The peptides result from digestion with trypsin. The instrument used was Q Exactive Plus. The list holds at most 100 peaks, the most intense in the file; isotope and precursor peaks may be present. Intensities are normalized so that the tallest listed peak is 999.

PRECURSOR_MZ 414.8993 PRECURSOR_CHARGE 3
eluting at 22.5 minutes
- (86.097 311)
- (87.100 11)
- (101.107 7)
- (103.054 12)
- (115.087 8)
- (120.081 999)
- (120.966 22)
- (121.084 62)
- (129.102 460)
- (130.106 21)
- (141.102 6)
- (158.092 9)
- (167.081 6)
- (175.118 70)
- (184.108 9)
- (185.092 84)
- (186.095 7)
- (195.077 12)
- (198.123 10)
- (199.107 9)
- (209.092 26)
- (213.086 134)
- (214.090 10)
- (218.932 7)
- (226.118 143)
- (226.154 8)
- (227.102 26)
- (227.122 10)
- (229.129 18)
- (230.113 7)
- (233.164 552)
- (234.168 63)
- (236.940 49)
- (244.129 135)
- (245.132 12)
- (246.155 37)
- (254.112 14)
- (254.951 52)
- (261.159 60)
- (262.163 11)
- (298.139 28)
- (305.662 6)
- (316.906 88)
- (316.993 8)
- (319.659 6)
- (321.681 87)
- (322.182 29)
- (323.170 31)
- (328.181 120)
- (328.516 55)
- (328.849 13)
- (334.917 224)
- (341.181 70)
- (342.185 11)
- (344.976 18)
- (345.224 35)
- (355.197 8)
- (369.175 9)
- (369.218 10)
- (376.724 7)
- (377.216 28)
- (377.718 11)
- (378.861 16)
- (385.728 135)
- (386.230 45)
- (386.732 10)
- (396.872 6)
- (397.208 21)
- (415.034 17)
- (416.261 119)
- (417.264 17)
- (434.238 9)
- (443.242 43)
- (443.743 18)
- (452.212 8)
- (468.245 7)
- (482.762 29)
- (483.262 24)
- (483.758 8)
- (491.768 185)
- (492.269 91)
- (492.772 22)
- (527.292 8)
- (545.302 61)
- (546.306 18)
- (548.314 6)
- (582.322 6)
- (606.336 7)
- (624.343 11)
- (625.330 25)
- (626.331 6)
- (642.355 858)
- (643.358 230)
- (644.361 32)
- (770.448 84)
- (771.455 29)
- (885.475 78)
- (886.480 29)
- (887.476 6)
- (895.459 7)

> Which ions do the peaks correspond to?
{"175.118": "y1", "246.155": "y2", "345.224": "y3", "545.302": "y5", "642.355": "y6", "321.681": "y6 2+", "770.448": "y7", "385.728": "y7 2+", "885.475": "y8", "443.242": "y8 2+", "491.768": "y9 2+", "328.181": "y9 3+", "548.314": "y10 2+", "261.159": "b2", "158.092": "y1-NH3", "229.129": "y2-NH3", "527.292": "y5-H2O", "624.343": "y6-H2O", "625.330": "y6-NH3", "376.724": "y7-H2O 2+", "377.216": "y7-NH3 2+", "434.238": "y8-H2O 2+", "482.762": "y9-H2O 2+", "341.181": "b6-NH3 2+", "233.164": "a2", "185.092": "int(PD-CO)", "199.107": "int(PE-CO)", "209.092": "int(PE-H2O)", "213.086": "int(PD)", "226.154": "int(KP)", "227.102": "int(PE)", "244.129": "int(DK)", "298.139": "int(PEA)", "355.197": "int(KPE)", "397.208": "int(PEAV)", "468.245": "int(PEAVA)", "86.097": "immonium L/I", "101.107": "immonium K", "120.081": "immonium F", "87.100": "immonium L/I isotope", "121.084": "immonium F isotope", "186.095": "int(PD-CO) isotope", "214.090": "int(PD) isotope", "234.168": "a2 isotope", "245.132": "int(DK) isotope", "262.163": "b2 isotope", "322.182": "y6 2+ isotope", "328.516": "y9 3+ isotope", "328.849": "y9 3+ 2nd isotope", "377.718": "y7-NH3 2+ isotope", "386.230": "y7 2+ isotope", "386.732": "y7 2+ 2nd isotope", "443.743": "y8 2+ isotope", "483.262": "y9-H2O 2+ isotope", "492.269": "y9 2+ isotope", "492.772": "y9 2+ 2nd isotope", "546.306": "y5 isotope", "626.331": "y6-NH3 isotope", "643.358": "y6 isotope", "644.361": "y6 2nd isotope", "771.455": "y7 isotope", "886.480": "y8 isotope", "887.476": "y8 2nd isotope"}

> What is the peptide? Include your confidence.
FLPDKPEAVAR (near certain, 99%)